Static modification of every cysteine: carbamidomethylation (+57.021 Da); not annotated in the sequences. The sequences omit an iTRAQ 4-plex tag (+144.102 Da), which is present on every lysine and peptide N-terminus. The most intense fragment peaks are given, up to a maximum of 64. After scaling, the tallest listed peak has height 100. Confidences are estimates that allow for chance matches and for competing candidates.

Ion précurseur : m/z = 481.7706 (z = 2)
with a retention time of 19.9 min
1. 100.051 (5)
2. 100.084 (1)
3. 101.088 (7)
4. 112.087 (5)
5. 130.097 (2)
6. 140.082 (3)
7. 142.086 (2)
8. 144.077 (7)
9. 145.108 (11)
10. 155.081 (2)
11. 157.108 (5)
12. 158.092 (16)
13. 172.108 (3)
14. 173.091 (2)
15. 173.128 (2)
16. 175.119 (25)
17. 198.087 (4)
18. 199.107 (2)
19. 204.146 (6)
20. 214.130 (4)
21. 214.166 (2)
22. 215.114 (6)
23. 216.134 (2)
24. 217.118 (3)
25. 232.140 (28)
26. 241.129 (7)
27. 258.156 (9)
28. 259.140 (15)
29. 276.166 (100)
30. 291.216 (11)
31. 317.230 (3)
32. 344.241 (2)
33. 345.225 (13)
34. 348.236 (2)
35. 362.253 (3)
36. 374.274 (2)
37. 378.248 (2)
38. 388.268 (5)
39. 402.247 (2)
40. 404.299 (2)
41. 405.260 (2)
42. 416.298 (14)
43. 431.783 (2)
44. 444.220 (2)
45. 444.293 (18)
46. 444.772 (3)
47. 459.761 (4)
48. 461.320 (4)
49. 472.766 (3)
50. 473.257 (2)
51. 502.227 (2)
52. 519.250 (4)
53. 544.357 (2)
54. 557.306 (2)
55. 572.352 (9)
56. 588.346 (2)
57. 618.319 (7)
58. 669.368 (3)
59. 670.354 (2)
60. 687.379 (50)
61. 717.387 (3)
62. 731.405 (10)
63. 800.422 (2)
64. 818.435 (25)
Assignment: SLVQDTR
Conf.: 99%
Not ruled out: n/a
Formula: C37[13C]3H71N12[15N]O14
Theoretical neutral mass: 961.5314 Da
From protein: Adipocyte enhancer-binding protein 1 (AEBP1, Q8IUX7)
Residues: 655-661
Species: Homo sapiens
Order not fixed by the main ion series: none
Peak identities: 112.087: immonium R-NH3; 145.108: cleaved tag; 157.108: y1-H2O; 158.092: y1-NH3; 175.119: y1; 204.146: a1; 232.140: b1; 258.156: y2-H2O; 259.140: y2-NH3; 276.166: y2; 317.230: a2; 345.225: b2; 416.298: a3; 444.293: b3; 472.766: precursor-H2O++; 473.257: precursor-NH3++; 502.227: y4-NH3; 519.250: y4; 544.357: a4; 572.352: b4; 618.319: y5; 669.368: b5-H2O; 670.354: b5-NH3; 687.379: b5; 731.405: y6

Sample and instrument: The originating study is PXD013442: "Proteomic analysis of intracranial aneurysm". The sample originates from Homo sapiens. Experimental condition: material: brain vessel tissue; groups in itraq mix: control and three intracranial aneurysm subgroups (pooled). The digestion used trypsin. Fragmentation was carried out by HCD, with LTQ Orbitrap as the instrument.